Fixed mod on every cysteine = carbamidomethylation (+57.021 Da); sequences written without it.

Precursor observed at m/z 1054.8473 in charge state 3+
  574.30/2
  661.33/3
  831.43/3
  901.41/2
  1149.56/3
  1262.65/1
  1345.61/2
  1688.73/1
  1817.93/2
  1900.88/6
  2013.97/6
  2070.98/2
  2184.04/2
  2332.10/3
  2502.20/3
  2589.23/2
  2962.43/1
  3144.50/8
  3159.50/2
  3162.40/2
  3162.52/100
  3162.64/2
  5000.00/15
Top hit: LSPFHGPGHWNDPDMLVIGNFGLSP(+15.99)AQSR, 0.90
Molecular formula: C142H208N40O41S
Precursor mass error: +1.9 ppm
Share of listed intensity explained: 82%
Residues whose order the peaks leave open: L1-S2, P3-D12, P13-M15, N20-F21, G22-L23, P25-R29
Peak annotations: {"574.30": "y5", "661.33": "y6", "831.43": "y8", "901.41": "b16²⁺", "1149.56": "y11", "1262.65": "y12", "1345.61": "b12", "1688.73": "b15", "1817.93": "y17", "1900.88": "b17", "2013.97": "b18", "2070.98": "b19", "2332.10": "b21", "2502.20": "b23", "2589.23": "b24", "2962.43": "y27", "3162.52": "precursor"}

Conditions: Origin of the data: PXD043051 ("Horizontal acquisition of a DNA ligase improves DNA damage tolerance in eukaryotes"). The sample was taken from Adineta vaga. Experimental condition: material: whole animal soluble protein extract. Digestion of the proteins employed trypsin. Data were collected on timsTOF Pro.